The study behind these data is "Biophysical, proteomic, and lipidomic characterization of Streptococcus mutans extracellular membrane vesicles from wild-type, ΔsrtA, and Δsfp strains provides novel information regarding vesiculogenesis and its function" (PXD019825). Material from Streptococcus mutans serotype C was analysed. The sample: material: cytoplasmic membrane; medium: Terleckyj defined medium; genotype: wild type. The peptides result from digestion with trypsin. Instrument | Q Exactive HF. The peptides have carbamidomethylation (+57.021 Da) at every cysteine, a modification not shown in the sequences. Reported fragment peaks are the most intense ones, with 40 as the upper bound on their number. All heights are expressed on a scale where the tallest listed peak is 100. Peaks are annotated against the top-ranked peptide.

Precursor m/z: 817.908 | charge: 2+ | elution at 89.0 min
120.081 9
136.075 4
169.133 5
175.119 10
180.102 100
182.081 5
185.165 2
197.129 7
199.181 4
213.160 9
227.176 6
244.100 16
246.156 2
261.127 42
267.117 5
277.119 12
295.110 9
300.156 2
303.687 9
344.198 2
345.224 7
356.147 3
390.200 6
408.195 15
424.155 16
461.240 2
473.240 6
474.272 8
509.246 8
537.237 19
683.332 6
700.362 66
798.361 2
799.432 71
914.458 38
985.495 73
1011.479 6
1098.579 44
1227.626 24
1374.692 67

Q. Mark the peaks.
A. {"imm(F)": 120.081, "y1+": 175.119, "b2-CH4SO+": 197.129, "y2+": 246.156, "b2+": 261.127, "int M[Oxidation]F-CO": 267.117, "int FE": 277.119, "int M[Oxidation]F": 295.110, "int IAD": 300.156, "b3-CH4SO+": 344.198, "y3+": 345.224, "int PEE": 356.147, "int FEI": 390.200, "b3+": 408.195, "int M[Oxidation]FE": 424.155, "int FEIA": 461.240, "b4-CH4SO+": 473.240, "y4+": 474.272, "a4+": 509.246, "b4+": 537.237, "y6-NH3+": 683.332, "y6+": 700.362, "y7+": 799.432, "y8+": 914.458, "y9+": 985.495, "y10+": 1098.579, "y11+": 1227.626, "y12+": 1374.692}

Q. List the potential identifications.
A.
- IM[Oxidation]FEIADVPEEVAR | 0.99

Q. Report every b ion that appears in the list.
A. b2, b3 and b4.

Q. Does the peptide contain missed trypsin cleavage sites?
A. No missed cleavages.

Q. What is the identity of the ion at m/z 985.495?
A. The peak at m/z 985.495 is assigned to y9+, which represents the last 9 residues (ADVPEEVAR), charge 1+.

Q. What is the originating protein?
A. Large ribosomal subunit protein uL16 (rplP, Q8DS20), residues 102 to 115.